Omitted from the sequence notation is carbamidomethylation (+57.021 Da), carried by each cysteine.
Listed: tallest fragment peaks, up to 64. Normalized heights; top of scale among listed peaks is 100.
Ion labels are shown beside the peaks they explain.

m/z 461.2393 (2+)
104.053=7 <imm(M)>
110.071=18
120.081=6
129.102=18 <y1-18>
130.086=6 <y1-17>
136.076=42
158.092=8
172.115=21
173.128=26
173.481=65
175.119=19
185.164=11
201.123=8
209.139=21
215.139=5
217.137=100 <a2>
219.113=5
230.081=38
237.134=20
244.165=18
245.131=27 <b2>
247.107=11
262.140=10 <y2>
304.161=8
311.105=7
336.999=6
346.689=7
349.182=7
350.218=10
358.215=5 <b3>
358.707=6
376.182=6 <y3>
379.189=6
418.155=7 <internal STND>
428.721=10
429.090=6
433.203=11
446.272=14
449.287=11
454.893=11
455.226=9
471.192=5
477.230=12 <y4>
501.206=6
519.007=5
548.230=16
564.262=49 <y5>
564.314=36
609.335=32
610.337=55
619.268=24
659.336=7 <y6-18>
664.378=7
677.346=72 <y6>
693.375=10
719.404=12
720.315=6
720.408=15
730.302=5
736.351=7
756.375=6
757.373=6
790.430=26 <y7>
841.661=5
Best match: MLLSTNDK (almost certain)
PTMs: none
Matched intensity: 33%
Bond coverage: 6 of 7
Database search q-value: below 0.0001
Source protein: Serine/threonine-protein phosphatase 2A 55 kDa regulatory subunit B (CHLRE_01g055420v5, A8JCR1)
Position in protein: 121-128
Taxon: Chlamydomonas reinhardtii
Precursor neutral mass: 920.464 Da
Residues whose order the peaks leave open: D7-K8

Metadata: Source organism: Chlamydomonas reinhardtii. Sample details: material: soluble secretome of mating gametes; extract: SDS-PAGE gel slice, tryptic digest. Proteins were cut into peptides with trypsin. How were the spectra acquired? On Orbitrap Fusion, using HCD.